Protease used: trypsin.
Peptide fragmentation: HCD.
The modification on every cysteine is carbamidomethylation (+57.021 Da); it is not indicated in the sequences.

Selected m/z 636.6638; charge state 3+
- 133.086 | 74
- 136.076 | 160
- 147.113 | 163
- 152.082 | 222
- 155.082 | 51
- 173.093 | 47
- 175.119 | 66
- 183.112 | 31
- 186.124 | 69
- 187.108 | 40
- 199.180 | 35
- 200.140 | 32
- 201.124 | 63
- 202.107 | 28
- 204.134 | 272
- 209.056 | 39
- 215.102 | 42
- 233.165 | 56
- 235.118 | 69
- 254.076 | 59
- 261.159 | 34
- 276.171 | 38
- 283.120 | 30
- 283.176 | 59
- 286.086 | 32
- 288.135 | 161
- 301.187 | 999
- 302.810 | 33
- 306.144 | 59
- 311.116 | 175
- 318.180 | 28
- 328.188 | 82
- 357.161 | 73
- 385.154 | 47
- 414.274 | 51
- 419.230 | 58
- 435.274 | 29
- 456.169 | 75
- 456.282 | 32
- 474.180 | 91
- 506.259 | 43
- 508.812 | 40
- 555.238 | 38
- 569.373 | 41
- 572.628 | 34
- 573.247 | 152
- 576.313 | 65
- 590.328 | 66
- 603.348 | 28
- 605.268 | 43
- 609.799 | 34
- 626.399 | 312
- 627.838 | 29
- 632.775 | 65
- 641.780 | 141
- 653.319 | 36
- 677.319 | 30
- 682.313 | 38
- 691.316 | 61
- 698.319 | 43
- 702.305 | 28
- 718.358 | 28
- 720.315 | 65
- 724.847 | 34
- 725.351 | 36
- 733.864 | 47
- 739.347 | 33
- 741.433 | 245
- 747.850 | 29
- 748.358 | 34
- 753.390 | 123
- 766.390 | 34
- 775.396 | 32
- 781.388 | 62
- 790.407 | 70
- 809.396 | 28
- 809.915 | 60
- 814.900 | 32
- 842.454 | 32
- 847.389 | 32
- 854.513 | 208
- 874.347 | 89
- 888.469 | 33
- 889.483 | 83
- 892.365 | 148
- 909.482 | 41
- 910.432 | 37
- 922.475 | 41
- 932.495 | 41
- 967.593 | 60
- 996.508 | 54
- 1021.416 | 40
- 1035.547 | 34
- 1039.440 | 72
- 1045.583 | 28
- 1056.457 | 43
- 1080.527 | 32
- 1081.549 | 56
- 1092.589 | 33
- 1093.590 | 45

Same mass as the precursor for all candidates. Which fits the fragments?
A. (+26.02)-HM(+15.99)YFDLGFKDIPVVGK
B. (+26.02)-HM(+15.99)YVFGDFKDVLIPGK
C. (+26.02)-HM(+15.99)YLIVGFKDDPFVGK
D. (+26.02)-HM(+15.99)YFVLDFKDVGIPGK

(+26.02)-HM(+15.99)YVFGDFKDVLIPGK, option B. Matched b and y ions by option: 4 for A, 15 for B, 4 for C and 8 for D.

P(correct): 85%
Ion assignments: y_3 = 301.187; y_2 = 204.134; b_2 = 311.116; y_1 = 147.113; imm(Y) = 136.076; b_4 = 573.247; b_7 = 892.365; b_10^2+ = 641.780; b_3 = 474.180; b_7-H2O = 874.347; internal DVL = 328.188; b_3-H2O = 456.169; b_8 = 1039.440; y_2-H2O = 186.124; b_5 = 720.315; b_10-H2O^2+ = 632.775; b_11^2+ = 691.316; y_3-H2O = 283.176; internal PG = 155.082; y_4 = 414.274; internal DV = 215.102; b_8-H2O = 1021.416; y_9^2+ = 508.812; y_2-NH3 = 187.108; internal FK = 276.171; b_4-H2O = 555.238; b_11-H2O^2+ = 682.313; b_12^2+ M+1 = 748.358; b_12-NH3^2+ = 739.347; internal KDVL = 456.282; a_2 = 283.120; y_8^2+ = 435.274; b_12^2+ = 747.850; b_5-H2O = 702.305